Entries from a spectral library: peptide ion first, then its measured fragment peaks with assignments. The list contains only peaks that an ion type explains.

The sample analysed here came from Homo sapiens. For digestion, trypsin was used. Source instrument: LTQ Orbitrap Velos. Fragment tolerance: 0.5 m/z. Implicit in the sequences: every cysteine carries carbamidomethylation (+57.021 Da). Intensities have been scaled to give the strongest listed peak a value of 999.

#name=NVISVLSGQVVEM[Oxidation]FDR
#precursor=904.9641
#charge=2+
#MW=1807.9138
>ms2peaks
437.33   80 = y(3)+
495.40   155 = b(5)-H2O+
520.40   66 = y(8)++
584.35   209 = y(4)+
626.56   100 = b(6)+
695.57   87 = b(7)-H2O+
713.49   581 = y(5)+
798.60   144 = y(14)++
812.61   390 = y(6)+
848.38   62 = y(15)++
911.65   223 = y(7)+
979.81   80 = b(10)-H2O+
997.75   294 = b(10)+
1039.70   159 = y(8)+
1078.72   116 = y(9)-H2O+ or b(11)-H2O+
1096.75   999 = y(9)+
1097.79   102 = y(9)+ iso1
1183.72   568 = y(10)+
1225.88   206 = b(12)+
1296.83   383 = y(11)+
1372.90   171 = b(13)+
1395.93   66 = y(12)+
1482.95   166 = y(13)+
1520.05   132 = b(14)+
1635.04   116 = b(15)+
Posterior probability: 0.99

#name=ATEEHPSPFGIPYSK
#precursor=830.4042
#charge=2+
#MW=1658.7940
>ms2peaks
397.34   79 = y(3)+
476.28   93 = y(4)-H2O+
494.31   767 = y(4)+
495.29   200 = y(4)+ iso1
540.29   152 = a(5)+
550.27   166 = b(5)-H2O+
568.33   328 = b(5)+
569.38   111 = b(5)+ iso1
606.60   120 = y(11)-H2O++
615.71   80 = y(11)++
664.50   71 = y(6)+
665.45   79 = b(6)+
734.49   95 = b(7)-H2O+
735.54   99 = y(13)-H2O++
752.50   93 = b(7)+
908.64   247 = y(8)+
909.63   114 = y(8)+ iso1
995.65   111 = y(9)+
996.59   91 = b(9)+
997.56   67 = b(9)+ iso1
1053.67   55 = b(10)+
1092.69   999 = y(10)+
1093.71   590 = y(10)+ iso1
1148.65   104 = b(11)-H2O+
1149.66   95 = b(11)-H2O+ iso1
1166.72   709 = b(11)+
1167.66   600 = b(11)+ iso1
1229.73   70 = y(11)+
1426.82   65 = b(13)+
Posterior probability: 0.99